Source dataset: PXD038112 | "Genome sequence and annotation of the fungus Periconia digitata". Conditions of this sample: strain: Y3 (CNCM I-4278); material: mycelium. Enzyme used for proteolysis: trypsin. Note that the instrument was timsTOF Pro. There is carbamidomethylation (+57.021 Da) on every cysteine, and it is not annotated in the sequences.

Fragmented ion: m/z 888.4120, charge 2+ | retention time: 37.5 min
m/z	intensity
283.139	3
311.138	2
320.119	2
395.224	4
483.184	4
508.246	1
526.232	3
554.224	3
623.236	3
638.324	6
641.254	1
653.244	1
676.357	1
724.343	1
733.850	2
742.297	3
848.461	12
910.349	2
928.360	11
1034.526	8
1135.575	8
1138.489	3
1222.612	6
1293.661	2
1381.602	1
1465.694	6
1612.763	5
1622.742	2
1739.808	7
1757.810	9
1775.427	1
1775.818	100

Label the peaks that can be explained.
283.139 [a2], 311.138 [b2], 395.224 [y3], 483.184 [b4], 554.224 [b5], 623.236 [b6-H2O], 638.324 [y5], 641.254 [b6], 724.343 [y14-H2O^2], 742.297 [b7], 848.461 [y7], 910.349 [b9-H2O], 928.360 [b9], 1034.526 [y9], 1135.575 [y10], 1138.489 [b11], 1222.612 [y11], 1293.661 [y12], 1381.602 [b13], 1465.694 [y14], 1612.763 [y15], 1775.818 [prec]

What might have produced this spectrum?
YFGN[Deamidated]ASTGEPLGWFTK [almost certain]

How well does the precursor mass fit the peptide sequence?
The expected m/z is 888.4174, making the error -6.1 ppm.

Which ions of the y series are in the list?
y3, y5, y7, y9, y10, y11, y12, y14 and y15.